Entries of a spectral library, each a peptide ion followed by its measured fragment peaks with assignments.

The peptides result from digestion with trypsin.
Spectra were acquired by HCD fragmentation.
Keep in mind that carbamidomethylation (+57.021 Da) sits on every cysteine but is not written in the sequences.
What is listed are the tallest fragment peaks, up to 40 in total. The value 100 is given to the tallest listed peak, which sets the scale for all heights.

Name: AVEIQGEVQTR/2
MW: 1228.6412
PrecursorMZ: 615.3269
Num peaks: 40
101.071 6 Q immonium
102.055 5 E immonium
104.071 8
104.107 5
143.118 49 a2
159.113 5
171.113 62 b2
175.119 18 y1
184.073 11
187.108 4
197.128 11
210.505 23
215.139 14 internal EI-CO
225.123 6 internal EI-H2O
229.118 5 internal VE
242.150 6 internal IQ
243.134 5 internal EI
251.166 4
276.167 7 y2
292.175 22
300.155 56 b3
308.679 4
353.182 9
365.222 12
385.244 5 a4
387.198 4 y3-NH3
400.206 7 y7-H2O^2
404.225 12 y3
413.238 6 b4
500.264 4
501.325 6
503.293 22 y4
632.336 11 y5
689.357 100 y6
799.406 10 y7-H2O
800.388 19 y7-NH3
817.416 84 y7
930.500 42 y8
1041.532 8 y9-H2O
1059.543 31 y9
Match probability: 99%